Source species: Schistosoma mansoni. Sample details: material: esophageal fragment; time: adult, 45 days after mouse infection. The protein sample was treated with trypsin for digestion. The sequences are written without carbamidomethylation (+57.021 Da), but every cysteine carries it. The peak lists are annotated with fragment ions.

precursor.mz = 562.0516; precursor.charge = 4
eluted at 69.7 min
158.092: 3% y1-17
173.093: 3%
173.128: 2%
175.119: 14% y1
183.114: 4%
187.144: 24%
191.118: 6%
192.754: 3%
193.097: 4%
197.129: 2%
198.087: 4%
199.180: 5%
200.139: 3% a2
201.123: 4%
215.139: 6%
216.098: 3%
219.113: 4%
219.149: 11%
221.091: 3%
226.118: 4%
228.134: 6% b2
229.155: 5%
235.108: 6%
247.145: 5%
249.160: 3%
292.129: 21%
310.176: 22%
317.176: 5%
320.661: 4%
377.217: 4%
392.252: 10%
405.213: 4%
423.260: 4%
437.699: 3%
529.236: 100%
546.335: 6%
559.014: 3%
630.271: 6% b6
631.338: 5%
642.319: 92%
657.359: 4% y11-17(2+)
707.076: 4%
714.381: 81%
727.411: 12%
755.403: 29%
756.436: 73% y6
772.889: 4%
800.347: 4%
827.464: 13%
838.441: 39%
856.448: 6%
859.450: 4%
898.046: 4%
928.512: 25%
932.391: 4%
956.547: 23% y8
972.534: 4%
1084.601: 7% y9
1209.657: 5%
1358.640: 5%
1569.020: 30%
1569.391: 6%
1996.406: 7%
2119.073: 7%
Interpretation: LNAESDLTAFVQSLPQDIKR [90%]
Calculated monoisotopic mass: 2244.1750 Da
Explained intensity: 17%
Bond coverage: 6 of 19
Organism: Schistosoma mansoni
Observed mass: 2244.177 Da
Residues whose order the peaks leave open: L1-N2, A3-D6, L7-V11, S13-L14, P15-K19
Looks chimeric with: REGADLLTIGYAIYK, charge 3, m/z 561.64; its peaks: y2 310.176, y3 423.260, b5 529.236, b6 642.319, y6 714.381, b7 755.403, y7 827.464, b8 856.448, y8 928.512